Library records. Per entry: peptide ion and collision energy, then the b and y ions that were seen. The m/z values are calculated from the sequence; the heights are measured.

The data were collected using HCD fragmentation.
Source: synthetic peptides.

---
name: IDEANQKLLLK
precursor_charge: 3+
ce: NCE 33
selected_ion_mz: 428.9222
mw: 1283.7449
mz: [1025.563, 927.599, 912.479, 856.561, 799.394, 742.519, 614.460, 586.338, 528.824, 513.285, 486.365, 464.303, 428.784, 373.281, 371.763, 358.161, 260.197, 229.118, 147.113]
y: [6.6, 30.1, 26.3, 35.4, 36.4, 23.1, 30.2, 64.6, 20.3, 2.7, 31.3, 55.1, 17.1, 30.5, 2.9, 2.6, 64.5, 29.7, 100.0]
assignment: ["b9", "y8", "b8", "y7", "b7", "y6", "y5", "y10++", "y9++", "b9++", "y4", "y8++", "y7++", "y3", "y6++", "b3", "y2", "b2", "y1"]

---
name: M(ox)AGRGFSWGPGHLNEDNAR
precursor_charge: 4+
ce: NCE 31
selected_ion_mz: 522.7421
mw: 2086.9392
mz: [1025.476, 968.454, 909.404, 831.396, 726.834, 723.324, 718.311, 683.318, 647.642, 636.292, 623.963, 604.269, 590.279, 561.768, 560.753, 513.242, 484.731, 475.226, 432.202, 419.858, 416.201, 374.848, 362.166, 360.199, 318.650, 246.156, 219.080, 175.119]
y: [5.0, 2.5, 2.4, 27.1, 11.6, 16.8, 49.1, 18.7, 37.9, 8.1, 37.1, 14.2, 100.0, 59.1, 4.8, 13.0, 21.6, 13.5, 2.8, 2.8, 3.4, 2.3, 3.5, 18.7, 2.4, 3.1, 4.2, 10.2]
assignment: ["y9", "y8", "b8", "y7", "y13++", "b7", "y6", "y12++", "y18+++", "b6", "y17+++", "y5", "y11++", "y10++", "b11++", "y9++", "y8++", "y4", "b4", "b12+++", "y7++", "y10+++", "b7++", "y3", "b6++", "y2", "b2", "y1"]

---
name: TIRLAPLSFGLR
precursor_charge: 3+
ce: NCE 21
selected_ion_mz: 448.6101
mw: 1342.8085
mz: [852.530, 789.462, 765.498, 692.409, 652.414, 579.325, 565.346, 555.361, 528.814, 500.303, 492.293, 484.324, 426.769, 395.235, 383.253, 371.240, 345.224, 326.711, 290.166, 288.203, 278.184, 246.650, 215.139, 175.119]
y: [13.2, 7.9, 24.7, 12.5, 1.1, 100.0, 7.2, 53.1, 0.4, 1.2, 42.5, 1.9, 16.9, 21.3, 14.3, 1.5, 41.4, 93.5, 11.7, 2.8, 10.1, 11.7, 1.2, 2.2]
assignment: ["b8", "y7", "b7", "y6", "b6", "y5", "y10++", "b5", "b10++", "b9++", "y4", "b4", "b8++", "y7++", "b7++", "b3", "y3", "b6++", "y5++", "y2", "b5++", "y4++", "b2", "y1"]

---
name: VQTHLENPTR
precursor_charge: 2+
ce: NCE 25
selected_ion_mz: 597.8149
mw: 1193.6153
mz: [1020.511, 967.496, 919.463, 866.448, 822.410, 729.389, 708.367, 616.305, 579.325, 548.281, 487.262, 484.251, 466.241, 433.728, 373.219, 329.182, 228.134, 175.119]
y: [4.3, 76.2, 2.1, 30.9, 12.0, 40.7, 10.8, 38.7, 17.4, 19.0, 16.4, 100.0, 15.0, 43.5, 14.6, 12.7, 41.7, 12.8]
assignment: ["b9", "y8", "b8", "y7", "b7", "y6", "b6", "y5", "b5", "y9++", "y4", "y8++", "b4", "y7++", "y3", "b3", "b2", "y1"]

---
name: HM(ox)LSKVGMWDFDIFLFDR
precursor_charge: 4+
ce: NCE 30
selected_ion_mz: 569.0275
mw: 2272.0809
mz: [810.451, 788.868, 732.326, 700.330, 697.367, 674.812, 601.278, 550.298, 543.765, 437.214, 349.187, 290.146, 285.102, 243.112, 175.119]
y: [3.6, 25.3, 100.0, 16.3, 67.2, 9.4, 24.3, 82.3, 3.8, 89.8, 6.2, 10.1, 9.7, 10.0, 22.4]
assignment: ["y6", "b13++", "b12++", "b17+++", "y5", "b11++", "b10++", "y4", "b9++", "y3", "y5++", "y2", "b2", "b4++", "y1"]

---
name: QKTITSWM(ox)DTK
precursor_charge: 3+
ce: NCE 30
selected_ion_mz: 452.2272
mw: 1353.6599
mz: [884.382, 783.334, 696.302, 659.372, 510.223, 392.171, 363.187, 358.208, 348.655, 248.160, 147.113]
y: [21.8, 81.5, 61.1, 3.6, 87.6, 7.4, 27.8, 12.5, 8.6, 100.0, 47.8]
assignment: ["y7", "y6", "y5", "b6", "y4", "y6++", "y3", "b3", "y5++", "y2", "y1"]

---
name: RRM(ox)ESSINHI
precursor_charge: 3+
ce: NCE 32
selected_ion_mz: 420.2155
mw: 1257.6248
mz: [990.479, 670.352, 583.320, 564.272, 495.743, 460.245, 438.721, 383.204, 382.179, 338.663, 313.210, 295.147, 269.161, 230.626, 157.108, 132.102]
y: [3.0, 1.5, 3.6, 8.4, 100.0, 1.2, 12.9, 5.3, 11.6, 1.2, 1.6, 5.6, 15.4, 1.1, 2.9, 9.7]
assignment: ["b8", "y6", "y5", "b9++", "b8++", "b3", "b7++", "y3", "b6++", "b5++", "b2", "b4++", "y2", "b3++", "b2++", "y1"]

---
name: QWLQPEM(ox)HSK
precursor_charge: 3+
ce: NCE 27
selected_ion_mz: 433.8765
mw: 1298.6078
mz: [744.334, 647.282, 577.258, 556.288, 518.239, 493.242, 436.700, 372.671, 371.204, 315.145, 259.623, 234.145, 147.113]
y: [60.1, 8.6, 1.1, 3.3, 14.5, 5.6, 1.0, 100.0, 6.5, 5.9, 3.2, 9.1, 6.0]
assignment: ["y6", "y5", "b9++", "b4", "y4", "y8++", "y7++", "y6++", "y3", "b2", "y4++", "y2", "y1"]

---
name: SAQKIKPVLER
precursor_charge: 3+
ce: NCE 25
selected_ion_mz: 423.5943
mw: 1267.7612
mz: [982.641, 854.546, 852.530, 741.462, 656.409, 613.367, 591.372, 555.853, 528.314, 516.314, 491.824, 483.311, 427.777, 426.769, 417.246, 415.230, 377.235, 371.235, 328.708, 307.187, 304.162, 287.135, 264.661, 258.661, 209.126, 175.119, 159.076]
y: [0.1, 2.6, 0.2, 2.9, 3.6, 37.2, 6.7, 23.5, 16.8, 11.7, 22.2, 1.9, 5.4, 3.7, 28.8, 6.7, 7.9, 18.4, 7.2, 100.0, 6.6, 8.6, 0.1, 0.1, 0.7, 8.3, 34.7]
assignment: ["y8", "y7", "b8", "y6", "b6", "y5", "y10++", "y9++", "b5", "y4", "y8++", "b9++", "y7++", "b8++", "y3", "b4", "b7++", "y6++", "b6++", "y5++", "y2", "b3", "b5++", "y4++", "y3++", "y1", "b2"]